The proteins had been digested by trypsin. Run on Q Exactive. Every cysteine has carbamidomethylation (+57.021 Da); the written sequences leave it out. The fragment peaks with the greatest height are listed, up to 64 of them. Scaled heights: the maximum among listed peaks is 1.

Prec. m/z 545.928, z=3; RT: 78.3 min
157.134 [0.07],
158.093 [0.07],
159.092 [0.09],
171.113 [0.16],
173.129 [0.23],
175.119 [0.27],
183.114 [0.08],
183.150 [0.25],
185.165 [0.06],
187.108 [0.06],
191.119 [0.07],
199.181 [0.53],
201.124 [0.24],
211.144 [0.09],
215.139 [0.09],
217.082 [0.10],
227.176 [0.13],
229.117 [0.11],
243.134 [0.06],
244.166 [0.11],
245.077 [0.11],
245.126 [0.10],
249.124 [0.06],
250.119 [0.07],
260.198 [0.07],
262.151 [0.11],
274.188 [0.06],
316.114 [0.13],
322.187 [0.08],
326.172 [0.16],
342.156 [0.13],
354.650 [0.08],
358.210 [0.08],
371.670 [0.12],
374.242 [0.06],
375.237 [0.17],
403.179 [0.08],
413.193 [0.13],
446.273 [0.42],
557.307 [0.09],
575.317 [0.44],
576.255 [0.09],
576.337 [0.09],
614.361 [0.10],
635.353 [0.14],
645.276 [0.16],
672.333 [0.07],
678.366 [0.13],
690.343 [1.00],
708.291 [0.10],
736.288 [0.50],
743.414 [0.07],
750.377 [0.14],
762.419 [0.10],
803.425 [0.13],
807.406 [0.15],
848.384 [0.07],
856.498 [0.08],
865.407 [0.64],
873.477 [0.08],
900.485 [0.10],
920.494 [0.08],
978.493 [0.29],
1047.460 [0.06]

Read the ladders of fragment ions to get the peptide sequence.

The 3+ precursor ion, m/z 545.928, has neutral mass 1634.762 Da.

y ladder from the C-terminus, baseline water + proton = 19.018:
y1 175.119: +156.101 = R
y2 262.151: +87.032 = S
y3 375.237: +113.086 = L/I
y4 446.273: +71.036 = A
y5 575.317: +129.044 = E
y6 690.343: +115.026 = D
y7 803.425: +113.082 = L/I
y8 900.485: +97.060 = P
How far from the last y ion to MH+? 735.28 = an open gap

Take a proton (1.007) as the start and read the b series from the N-terminus:
b? 342.156: +341.149 = an open gap
b? 413.193: +71.037 = A
b? 576.255: +163.062 = Y
b? 736.288: +160.033 = C(+57.02)

Sequence with mass gaps: <gap 341.149>AYCPLDEALSR. Each L may be isoleucine.

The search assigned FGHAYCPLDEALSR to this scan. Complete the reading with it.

FGH weighs 341.149, for the gap of 341.149.
Its calculated mass is 1634.751 Da, and the precursor gives 1634.762.

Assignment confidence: 0.99
Ions assigned:
mz,ion
175.12,y1
262.15,y2
375.24,y3
446.27,y4
575.32,y5
690.34,y6
803.43,y7
900.49,y8
342.16,b3
413.19,b4
576.26,b5
736.29,b6
158.09,y1-NH3
245.13,y2-NH3
358.21,y3-NH3
557.31,y5-H2O
672.33,y6-H2O
708.29,a6
316.11,internal DEA
326.17,internal PLD